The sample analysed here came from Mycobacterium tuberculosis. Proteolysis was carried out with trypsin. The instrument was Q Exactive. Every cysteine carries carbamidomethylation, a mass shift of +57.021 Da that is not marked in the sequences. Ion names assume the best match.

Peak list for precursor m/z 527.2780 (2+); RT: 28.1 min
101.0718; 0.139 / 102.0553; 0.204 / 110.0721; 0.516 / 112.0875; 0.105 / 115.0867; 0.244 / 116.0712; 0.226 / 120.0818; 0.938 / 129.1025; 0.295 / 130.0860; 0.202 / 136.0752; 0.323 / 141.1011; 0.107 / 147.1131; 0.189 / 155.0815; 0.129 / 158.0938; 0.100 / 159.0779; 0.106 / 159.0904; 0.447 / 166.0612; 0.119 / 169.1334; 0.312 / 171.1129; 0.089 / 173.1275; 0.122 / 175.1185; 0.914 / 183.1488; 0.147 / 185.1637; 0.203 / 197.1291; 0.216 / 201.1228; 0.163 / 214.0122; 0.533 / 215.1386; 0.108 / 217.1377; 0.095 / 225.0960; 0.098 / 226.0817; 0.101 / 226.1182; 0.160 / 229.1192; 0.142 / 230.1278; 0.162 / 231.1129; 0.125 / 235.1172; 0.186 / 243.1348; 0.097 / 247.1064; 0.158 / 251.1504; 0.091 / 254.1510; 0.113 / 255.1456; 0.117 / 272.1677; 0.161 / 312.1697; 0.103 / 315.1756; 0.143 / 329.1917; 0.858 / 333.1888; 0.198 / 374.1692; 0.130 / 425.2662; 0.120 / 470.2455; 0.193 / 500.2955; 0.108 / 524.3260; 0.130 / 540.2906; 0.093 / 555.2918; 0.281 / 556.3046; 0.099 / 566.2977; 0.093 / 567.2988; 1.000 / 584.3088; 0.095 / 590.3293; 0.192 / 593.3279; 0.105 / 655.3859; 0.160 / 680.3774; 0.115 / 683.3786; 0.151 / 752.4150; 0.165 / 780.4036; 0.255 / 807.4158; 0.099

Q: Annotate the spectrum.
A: 175.1185 = y1, 333.1888 = y3, 470.2455 = y4, 567.2988 = y5, 680.3774 = y6, 374.1692 = b3, 584.3088 = b5, 158.0938 = y1-NH3, 315.1756 = y3-H2O, 566.2977 = b5-H2O, 247.1064 = a2, 101.0718 = imm Q, 110.0721 = imm H, 112.0875 = imm R-NH3, 136.0752 = imm Y

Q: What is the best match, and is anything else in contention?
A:
1) (pyro)-QYVLPHSAR (prob. 99%)

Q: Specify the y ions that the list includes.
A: y1, y3, y4, y5 and y6.

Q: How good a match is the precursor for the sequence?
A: The m/z calculates to 527.2774, so the error is +1.1 ppm.

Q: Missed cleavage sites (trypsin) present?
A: Count: 0.